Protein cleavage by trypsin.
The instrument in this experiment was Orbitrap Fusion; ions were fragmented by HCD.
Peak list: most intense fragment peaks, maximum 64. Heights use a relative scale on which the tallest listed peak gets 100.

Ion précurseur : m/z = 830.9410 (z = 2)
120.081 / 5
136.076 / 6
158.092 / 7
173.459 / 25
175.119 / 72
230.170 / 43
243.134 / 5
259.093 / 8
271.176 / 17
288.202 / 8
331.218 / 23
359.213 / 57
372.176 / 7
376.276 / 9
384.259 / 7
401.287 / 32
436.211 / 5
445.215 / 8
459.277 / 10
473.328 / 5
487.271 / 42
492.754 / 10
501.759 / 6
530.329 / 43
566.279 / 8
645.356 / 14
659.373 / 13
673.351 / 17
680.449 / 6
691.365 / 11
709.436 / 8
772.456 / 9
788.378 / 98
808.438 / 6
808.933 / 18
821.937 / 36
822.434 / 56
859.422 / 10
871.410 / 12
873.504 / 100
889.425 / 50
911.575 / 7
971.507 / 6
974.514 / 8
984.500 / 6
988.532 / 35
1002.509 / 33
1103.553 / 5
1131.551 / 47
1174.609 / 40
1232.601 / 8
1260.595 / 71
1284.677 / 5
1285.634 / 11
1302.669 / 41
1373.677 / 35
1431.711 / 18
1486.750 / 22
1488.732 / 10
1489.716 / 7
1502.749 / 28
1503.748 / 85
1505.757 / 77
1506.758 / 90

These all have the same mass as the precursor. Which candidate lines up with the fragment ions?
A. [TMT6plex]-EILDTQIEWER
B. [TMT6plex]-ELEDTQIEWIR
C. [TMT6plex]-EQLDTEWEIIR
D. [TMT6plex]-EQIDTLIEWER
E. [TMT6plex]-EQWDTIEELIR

E fits best. The matched b and y ions number 4 for A, 6 for B, 12 for C, 6 for D and 20 for E.

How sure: 99%
Fragment assignments:
* 175.12 = y1 +R
* 288.20 = y2 +I
* 401.29 = y3 +L
* 530.33 = y4 +E
* 659.37 = y5 +E
* 772.46 = y6 +I
* 873.50 = y7 +T
* 988.53 = y8 +D
* 1174.61 = y9 +W
* 1302.67 = y10 +Q
* 359.21 = b1 +[TMT6plex]-E
* 487.27 = b2 +Q
* 673.35 = b3 +W
* 788.38 = b4 +D
* 889.43 = b5 +T
* 1002.51 = b6 +I
* 1131.55 = b7 +E
* 1260.60 = b8 +E
* 1373.68 = b9 +L
* 1486.75 = b10 +I
* 158.09 = y1-NH3
* 271.18 = y2-NH3
* 384.26 = y3-NH3
* 971.51 = y8-NH3
* 1285.63 = y10-NH3
* 871.41 = b5-H2O
* 984.50 = b6-H2O
* 331.22 = a1
* 459.28 = a2
* 645.36 = a3
* 974.51 = a6
* 1103.55 = a7
* 1232.60 = a8
* 821.94 = p-H2O 2+
* 822.43 = p-NH3 2+
* 243.13 = internal-IE
* 259.09 = internal-EE
* 372.18 = internal-IEE
* 230.17 = whole tag